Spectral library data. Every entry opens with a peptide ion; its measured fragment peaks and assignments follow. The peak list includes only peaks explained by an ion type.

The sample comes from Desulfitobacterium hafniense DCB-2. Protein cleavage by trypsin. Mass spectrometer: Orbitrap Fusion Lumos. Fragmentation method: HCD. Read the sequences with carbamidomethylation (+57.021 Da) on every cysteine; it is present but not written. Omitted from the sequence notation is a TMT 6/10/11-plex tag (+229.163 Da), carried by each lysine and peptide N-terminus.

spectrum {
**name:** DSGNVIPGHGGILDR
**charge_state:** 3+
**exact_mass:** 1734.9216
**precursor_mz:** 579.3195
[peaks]
603.299 [100.0] <b4>, 921.497 [58.3] <y9>, 702.368 [54.2] <b5>,
110.072 [48.1] <imm H>, 749.410 [38.7] <y7-H2O>, 674.373 [32.6] <a5>,
175.121 [29.4] <y1>, 630.362 [24.4] <y6>, 230.172 [17.8] <tag ion>,
658.357 [16.7] <b12-H2O^2>, 575.304 [14.8] <a4>, 384.215 [12.0] <y7^2>,
489.255 [11.0] <b3>, 815.453 [10.5] <b6>, 824.444 [10.3] <y8>,
317.205 [8.6] <a1>, 461.253 [7.0] <y9^2>, 767.422 [6.8] <y7>,
195.089 [5.8] <int(GH)>
}
Probability: 0.98

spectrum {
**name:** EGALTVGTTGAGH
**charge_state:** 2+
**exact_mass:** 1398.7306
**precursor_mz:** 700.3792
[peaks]
156.078 [100.0] <y1>, 213.100 [63.1] <y2>, 110.072 [47.8] <imm H>,
600.361 [47.4] <b4>, 487.276 [41.9] <b3>, 857.500 [30.1] <b7>,
800.478 [28.2] <b6>, 683.399 [25.3] <b5-H2O>, 1116.619 [16.4] <b10>,
195.089 [16.1] <y2-H2O>, 341.160 [16.1] <y4>, 230.172 [15.6] <tag ion>,
958.549 [14.8] <b8>, 359.216 [13.5] <b1>, 459.281 [13.1] <a3>,
782.468 [12.9] <b6-H2O>, 284.138 [12.0] <y3>, 1187.656 [11.7] <b11>,
416.239 [10.7] <b2>, 572.366 [10.7] <a4>, 1244.677 [10.3] <b12>,
442.209 [9.2] <y5>, 930.553 [8.5] <a8>, 772.483 [8.2] <a6>,
1098.608 [8.0] <b10-H2O>, 600.279 [7.3] <y7>, 940.538 [7.0] <b8-H2O>,
1059.597 [6.7] <b9>, 331.221 [6.4] <a1>, 1159.661 [6.2] <a11>,
1041.586 [4.5] <b9-H2O>, 691.373 [4.2] <parent-H2O^2>
}
Probability: 0.99

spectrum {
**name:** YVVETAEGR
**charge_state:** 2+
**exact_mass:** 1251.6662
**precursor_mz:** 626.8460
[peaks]
230.172 [100.0] <tag ion>, 232.142 [64.7] <y2>, 492.306 [44.2] <b2>,
393.237 [42.6] <b1>, 720.419 [34.8] <b4>, 860.452 [30.5] <y8>,
175.120 [29.5] <y1>, 591.375 [28.6] <b3>, 821.467 [25.1] <b5>,
533.272 [25.0] <y5>, 365.242 [23.7] <a1>, 158.094 [22.3] <y1-NH3>,
761.384 [19.5] <y7>, 1021.547 [14.1] <b7>, 892.503 [13.2] <b6>,
464.311 [11.9] <a2>, 803.456 [11.7] <b5-H2O>, 215.115 [11.7] <y2-NH3>,
662.315 [10.8] <y6>, 173.093 [10.2] <int(TA)>, 136.077 [9.4] <imm Y>,
432.224 [7.7] <y4>
}
Probability: 0.99